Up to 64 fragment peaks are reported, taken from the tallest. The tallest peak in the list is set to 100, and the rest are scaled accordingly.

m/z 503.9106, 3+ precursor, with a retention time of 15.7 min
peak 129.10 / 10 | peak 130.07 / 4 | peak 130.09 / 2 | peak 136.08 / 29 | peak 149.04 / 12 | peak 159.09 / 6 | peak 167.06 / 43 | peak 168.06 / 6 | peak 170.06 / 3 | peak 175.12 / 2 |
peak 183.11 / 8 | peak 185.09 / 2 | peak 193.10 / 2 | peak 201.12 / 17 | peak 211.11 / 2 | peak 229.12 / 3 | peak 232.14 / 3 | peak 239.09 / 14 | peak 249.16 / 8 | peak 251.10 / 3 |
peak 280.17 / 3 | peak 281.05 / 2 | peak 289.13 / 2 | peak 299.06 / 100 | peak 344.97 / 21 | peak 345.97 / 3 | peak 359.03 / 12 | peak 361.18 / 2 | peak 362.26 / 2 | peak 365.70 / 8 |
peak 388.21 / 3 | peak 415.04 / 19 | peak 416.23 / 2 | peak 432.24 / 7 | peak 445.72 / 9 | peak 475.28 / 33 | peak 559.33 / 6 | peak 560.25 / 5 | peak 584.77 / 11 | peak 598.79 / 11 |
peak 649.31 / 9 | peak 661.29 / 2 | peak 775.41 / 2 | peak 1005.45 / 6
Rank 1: EVLYDDTDARGGAK
Confidence: 90%
Modified residues: none
Formula: C63H100N18O25
Calculated monoisotopic mass: 1508.7107 Da
Precursor error: -0.5 ppm
Backbone bonds with an ion: 5 of 13
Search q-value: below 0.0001
From protein: Proline--tRNA ligase (proS, B8GWT1)
Location: 377-390
Organism: Caulobacter vibrioides
Measured neutral mass: 1508.710 Da
Residues the ladder does not order: E1-V2, Y4-D5, T7-D8, A9-K14
Assigned peaks: y6 (559.33), y6(2+) (280.17), y8 (775.41), y8(2+) (388.21), y9(2+) (445.72), y11(2+) (584.77), b2 (229.12), y1-18 (129.10), y1-17 (130.09), b2-18 (211.11), a2 (201.12), imm. Y (136.08)

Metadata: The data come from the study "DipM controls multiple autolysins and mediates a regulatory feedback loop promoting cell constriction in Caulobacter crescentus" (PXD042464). Derived from Caulobacter vibrioides. Sample conditions: strain: NA1000 derivative; material: cells; extract: anti-FLAG co-immunoprecipitation after formaldehyde crosslinking. Digestion enzyme: trypsin. The fragmentation method was HCD, and the measurements were made on Q Exactive Plus.